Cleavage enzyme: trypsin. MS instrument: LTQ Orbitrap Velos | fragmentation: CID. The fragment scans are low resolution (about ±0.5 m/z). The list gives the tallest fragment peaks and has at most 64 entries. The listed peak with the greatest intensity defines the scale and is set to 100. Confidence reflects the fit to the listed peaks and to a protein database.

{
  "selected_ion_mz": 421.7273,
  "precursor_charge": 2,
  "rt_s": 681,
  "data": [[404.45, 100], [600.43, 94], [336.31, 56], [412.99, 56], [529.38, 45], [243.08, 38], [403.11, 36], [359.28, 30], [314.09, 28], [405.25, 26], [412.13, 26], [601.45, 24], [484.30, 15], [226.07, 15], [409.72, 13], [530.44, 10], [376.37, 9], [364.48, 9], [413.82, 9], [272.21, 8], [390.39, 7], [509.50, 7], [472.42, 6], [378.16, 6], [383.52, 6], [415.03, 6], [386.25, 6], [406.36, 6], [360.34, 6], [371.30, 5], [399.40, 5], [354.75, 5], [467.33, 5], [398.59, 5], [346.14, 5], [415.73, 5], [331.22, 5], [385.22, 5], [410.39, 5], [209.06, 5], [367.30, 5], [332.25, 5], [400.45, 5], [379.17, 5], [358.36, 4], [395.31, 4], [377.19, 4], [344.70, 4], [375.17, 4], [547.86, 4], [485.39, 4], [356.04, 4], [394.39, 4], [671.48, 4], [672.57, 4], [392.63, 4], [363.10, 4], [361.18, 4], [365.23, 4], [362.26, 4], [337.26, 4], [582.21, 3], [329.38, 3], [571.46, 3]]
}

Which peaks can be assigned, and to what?
600.43 y6; 412.99 parent-H2O²⁺; 529.38 y5; 243.08 b2; 359.28 y3; 314.09 b3; 601.45 y6 13C; 484.30 b5; 226.07 b2-NH3; 530.44 y5 13C; 272.21 y2; 472.42 y4; 360.34 y3 13C; 371.30 b4; 467.33 b5-NH3; 485.39 b5 13C

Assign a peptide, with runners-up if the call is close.
NQAGLSPR (prob. 99%)

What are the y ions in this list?
y2, y3, y4, y5 and y6.

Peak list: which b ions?
b2, b3, b4 and b5.

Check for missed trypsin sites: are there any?
No, none.

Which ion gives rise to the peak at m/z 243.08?
That's b2 at m/z 243.08, in other words the first 2 residues (NQ), charge 1+.